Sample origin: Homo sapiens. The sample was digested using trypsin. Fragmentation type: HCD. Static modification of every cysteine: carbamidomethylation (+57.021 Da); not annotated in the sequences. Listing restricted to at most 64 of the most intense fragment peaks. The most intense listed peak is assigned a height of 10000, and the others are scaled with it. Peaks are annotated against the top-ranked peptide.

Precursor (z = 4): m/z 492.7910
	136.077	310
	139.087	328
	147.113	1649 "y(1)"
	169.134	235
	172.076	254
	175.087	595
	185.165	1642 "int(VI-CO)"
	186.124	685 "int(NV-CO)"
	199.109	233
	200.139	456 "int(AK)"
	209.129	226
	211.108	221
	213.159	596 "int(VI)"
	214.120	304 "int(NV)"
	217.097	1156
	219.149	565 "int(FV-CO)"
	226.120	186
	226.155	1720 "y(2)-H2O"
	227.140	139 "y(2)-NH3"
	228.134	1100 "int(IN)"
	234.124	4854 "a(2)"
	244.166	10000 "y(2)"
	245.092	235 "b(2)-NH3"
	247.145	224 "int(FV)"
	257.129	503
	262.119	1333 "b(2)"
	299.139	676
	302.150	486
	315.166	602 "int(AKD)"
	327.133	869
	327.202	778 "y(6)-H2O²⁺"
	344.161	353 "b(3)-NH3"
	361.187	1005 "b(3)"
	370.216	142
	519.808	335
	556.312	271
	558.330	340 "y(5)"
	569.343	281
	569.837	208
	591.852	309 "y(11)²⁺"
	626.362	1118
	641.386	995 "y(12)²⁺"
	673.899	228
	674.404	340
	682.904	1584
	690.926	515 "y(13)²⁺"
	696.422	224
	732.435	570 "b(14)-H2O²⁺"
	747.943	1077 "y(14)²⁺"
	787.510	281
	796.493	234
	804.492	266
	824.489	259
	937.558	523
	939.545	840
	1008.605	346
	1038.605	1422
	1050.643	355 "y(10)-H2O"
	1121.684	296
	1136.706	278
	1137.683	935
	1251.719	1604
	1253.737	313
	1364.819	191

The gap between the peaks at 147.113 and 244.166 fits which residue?
It works out to 97.053, which fits proline (P) (residue mass 97.053).

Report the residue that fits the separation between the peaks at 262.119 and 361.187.
The gap comes to 99.068. The residue that fits is valine (V), residue mass 99.068.

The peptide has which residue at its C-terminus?
K, lysine.

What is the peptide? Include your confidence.
NFVINVVNRLGAIAKDPK - 99%

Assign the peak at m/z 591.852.
The identity of the m/z 591.852 peak is y(11)²⁺: the last 11 residues (NRLGAIAKDPK), charge 2+.

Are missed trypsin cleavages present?
2 found, after R9 and K15.

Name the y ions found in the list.
y1, y2, y5, y11, y12, y13 and y14.

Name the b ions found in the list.
b2 and b3.